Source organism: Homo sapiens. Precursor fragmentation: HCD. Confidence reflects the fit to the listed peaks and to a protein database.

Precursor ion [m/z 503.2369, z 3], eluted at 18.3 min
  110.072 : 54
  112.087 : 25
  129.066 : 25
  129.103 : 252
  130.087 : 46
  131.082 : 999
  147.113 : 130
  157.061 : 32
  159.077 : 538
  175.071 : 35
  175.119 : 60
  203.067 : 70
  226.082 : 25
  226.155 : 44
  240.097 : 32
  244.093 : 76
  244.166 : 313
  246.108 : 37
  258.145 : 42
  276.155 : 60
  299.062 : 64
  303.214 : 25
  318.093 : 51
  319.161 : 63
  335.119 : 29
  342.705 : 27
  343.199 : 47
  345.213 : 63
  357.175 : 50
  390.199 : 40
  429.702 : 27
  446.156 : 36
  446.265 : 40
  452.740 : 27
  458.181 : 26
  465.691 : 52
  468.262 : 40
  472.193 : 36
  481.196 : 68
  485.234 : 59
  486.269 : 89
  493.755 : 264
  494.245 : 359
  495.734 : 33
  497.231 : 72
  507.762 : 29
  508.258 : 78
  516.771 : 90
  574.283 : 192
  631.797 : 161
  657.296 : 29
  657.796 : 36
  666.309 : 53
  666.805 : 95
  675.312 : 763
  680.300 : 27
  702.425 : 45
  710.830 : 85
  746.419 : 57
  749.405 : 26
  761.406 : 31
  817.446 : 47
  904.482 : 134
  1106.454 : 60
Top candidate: SASDDQSDQKTTPK
Reliability: 99%
Calculated monoisotopic mass: 1506.6798 Da
Error: +6.0 ppm
Matched intensity: 71%
From protein: Prolyl 4-hydroxylase subunit alpha-1 (P4HA1, P13674)
Precursor neutral mass: 1506.689 Da
Residues whose order the peaks leave open: Q9-K10
What each peak is: 131.082 = a2, 675.312 = y12^2, 159.077 = b2, 244.166 = y2, 129.103 = y1-18, 574.283 = y10^2, 631.797 = y11^2, 904.482 = y8, 147.113 = y1, 666.805 = y12-17^2, 516.771 = y9^2, 710.830 = y13^2, 508.258 = y9-17^2, 244.093 = int DQ, 497.231 = precursor-18^3, 203.067 = int SD, 345.213 = y3, 666.309 = y12-18^2, 318.093 = int SDD, 343.199 = y6-17^2, 817.446 = y7, 130.087 = y1-17, 702.425 = y6, 226.155 = y2-18, 446.265 = y4, 246.108 = b3, 446.156 = int SDDQ, 175.071 = int SD-28, 507.762 = y9-18^2, 342.705 = y6-18^2, 452.740 = y8^2